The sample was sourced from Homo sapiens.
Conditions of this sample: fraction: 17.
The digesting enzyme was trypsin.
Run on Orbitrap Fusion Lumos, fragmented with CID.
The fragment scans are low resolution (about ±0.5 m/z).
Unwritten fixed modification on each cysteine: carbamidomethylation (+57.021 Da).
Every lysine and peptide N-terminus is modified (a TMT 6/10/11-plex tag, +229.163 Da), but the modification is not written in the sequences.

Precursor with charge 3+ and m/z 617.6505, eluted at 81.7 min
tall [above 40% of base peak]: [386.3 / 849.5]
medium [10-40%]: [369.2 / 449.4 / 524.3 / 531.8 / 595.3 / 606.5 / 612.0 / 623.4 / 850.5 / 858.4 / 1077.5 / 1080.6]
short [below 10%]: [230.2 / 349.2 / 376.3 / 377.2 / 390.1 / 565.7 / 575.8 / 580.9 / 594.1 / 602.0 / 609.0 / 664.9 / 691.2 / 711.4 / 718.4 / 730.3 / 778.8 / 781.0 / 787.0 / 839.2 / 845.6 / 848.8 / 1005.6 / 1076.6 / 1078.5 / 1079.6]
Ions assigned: 524.3 (y8++), 580.9 (b8++), 612.0 (p-H2O+++), 691.2 (y5), 839.2 (b12++)
Best hit: INFLSNNQCENIR
Posterior probability: 0.90
Calculated monoisotopic mass: 1849.9308 Da
Share of listed intensity explained: 14%
Backbone bonds with an ion: 3 of 12
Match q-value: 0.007
Protein: Origin recognition complex subunit 3 (ORC3, Q9UBD5)
Precursor neutral mass: 1849.930 Da